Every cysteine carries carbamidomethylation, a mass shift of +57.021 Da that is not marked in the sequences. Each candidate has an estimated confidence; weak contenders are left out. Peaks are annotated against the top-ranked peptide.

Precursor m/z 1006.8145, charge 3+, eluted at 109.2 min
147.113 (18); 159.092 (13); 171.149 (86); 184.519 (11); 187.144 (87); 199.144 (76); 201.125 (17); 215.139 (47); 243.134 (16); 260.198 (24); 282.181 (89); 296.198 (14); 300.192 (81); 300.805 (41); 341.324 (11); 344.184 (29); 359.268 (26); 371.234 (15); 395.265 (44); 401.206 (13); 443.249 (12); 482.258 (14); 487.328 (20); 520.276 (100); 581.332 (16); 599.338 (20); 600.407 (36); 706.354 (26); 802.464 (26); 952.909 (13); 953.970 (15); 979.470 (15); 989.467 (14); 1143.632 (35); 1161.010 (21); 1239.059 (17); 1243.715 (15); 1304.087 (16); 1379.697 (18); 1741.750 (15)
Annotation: y1 +K (147.11), y2 +I (260.20), y3 +V (359.27), y4 +Q (487.33), y5 +L (600.41), y7 +SD (802.46), y10 +NNL (1143.63), y20^2 (1161.01), y22^2 +GV (1239.06), b2 +VV (199.14), b3 +T (300.19), b6 +IEG (599.34), b3-18 (282.18), b4-18 (395.27), b6-18 (581.33), a2 (171.15), int. TI-28 (187.14), int. TI (215.14), int. IE (243.13), int. TIEG (401.21), int. VTIE (443.25)
Proposed peptide: VVTIEGVDSNM[Oxidation]CCGTHVNNLSDLQVIK (0.90)
Calculated mass: 3017.4256 Da
Cleavages seen: 12 of 26
Measured neutral mass: 3017.422 Da
Residues whose order the peaks leave open: I4-E5, D8-V17, N18-L20, S21-D22

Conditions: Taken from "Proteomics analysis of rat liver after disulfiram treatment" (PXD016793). Origin (species): Rattus norvegicus. Conditions of this sample: strain: Sprague-Dawley; material: liver; treatment: none (standard diet alone); dose: 0 mg/kg body weight; medium: standard diet; time: 12 weeks. The proteins had been digested by trypsin. MS/MS on Q Exactive, fragmentation by HCD.